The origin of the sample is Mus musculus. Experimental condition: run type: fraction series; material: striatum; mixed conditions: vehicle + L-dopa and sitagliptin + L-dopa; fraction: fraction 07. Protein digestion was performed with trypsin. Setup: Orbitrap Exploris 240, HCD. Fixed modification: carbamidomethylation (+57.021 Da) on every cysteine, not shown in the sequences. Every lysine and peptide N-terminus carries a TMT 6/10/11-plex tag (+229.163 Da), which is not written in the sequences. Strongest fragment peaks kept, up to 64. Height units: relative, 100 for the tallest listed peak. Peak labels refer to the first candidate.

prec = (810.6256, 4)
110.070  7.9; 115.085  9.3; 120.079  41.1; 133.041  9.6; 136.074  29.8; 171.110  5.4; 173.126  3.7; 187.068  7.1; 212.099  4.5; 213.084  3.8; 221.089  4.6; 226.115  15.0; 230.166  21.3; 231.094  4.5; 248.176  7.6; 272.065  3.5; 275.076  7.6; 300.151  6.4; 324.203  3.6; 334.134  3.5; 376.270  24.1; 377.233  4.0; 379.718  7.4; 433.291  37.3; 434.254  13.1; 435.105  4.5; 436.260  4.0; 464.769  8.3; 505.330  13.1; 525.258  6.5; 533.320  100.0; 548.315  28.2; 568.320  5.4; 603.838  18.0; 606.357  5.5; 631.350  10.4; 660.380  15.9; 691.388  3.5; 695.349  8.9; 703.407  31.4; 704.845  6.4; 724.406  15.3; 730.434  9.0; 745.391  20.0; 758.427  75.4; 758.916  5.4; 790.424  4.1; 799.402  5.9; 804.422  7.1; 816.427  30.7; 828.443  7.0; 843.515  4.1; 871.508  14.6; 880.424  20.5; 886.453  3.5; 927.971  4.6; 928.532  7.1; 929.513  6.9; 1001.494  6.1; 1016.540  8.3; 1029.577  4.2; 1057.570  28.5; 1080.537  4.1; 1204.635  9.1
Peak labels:
m/z 376.270: y1
m/z 433.291: y2
m/z 548.315: y3
m/z 695.349: y4
m/z 880.424: y6
m/z 1080.537: y8
m/z 377.233: b1
m/z 434.254: b2
m/z 533.320: b3
m/z 758.427: b5
m/z 871.508: b6
m/z 928.532: b7
m/z 1057.570: b8
m/z 1204.635: b9
m/z 631.350: y4-CH4SO
m/z 745.391: y5-CH4SO
m/z 816.427: y6-CH4SO
m/z 929.513: y7-CH4SO
m/z 1016.540: y8-CH4SO
m/z 505.330: a3
m/z 730.434: a5
m/z 843.515: a6
m/z 1029.577: a8
m/z 171.110: int IG
m/z 187.068: int GE
m/z 213.084: int TE-H2O
m/z 221.089: int YG
m/z 226.115: int PQ
m/z 231.094: int TE
m/z 275.076: int CN
m/z 300.151: int IGE
m/z 334.134: int GEF
m/z 435.105: int CNC
m/z 525.258: int PQIGE
m/z 120.079: imm F
m/z 133.041: imm C(cam)
m/z 136.074: imm Y
m/z 230.166: cleaved tag
Peptide candidates: {"FGVPQIGEFYGATECNCSIANM[Oxidation]DGK": "99%"}
Modifications: oxidation on M22
Calculated monoisotopic mass: 3238.5139 Da
Precursor error: -12.5 ppm
Share of listed intensity explained: 76%
Cleavages seen: 14 of 24
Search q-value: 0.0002
Protein's organism: Mus musculus
Order not fixed by the main ion series: P4-Q5, Y10-C17, S18-I19, A20-N21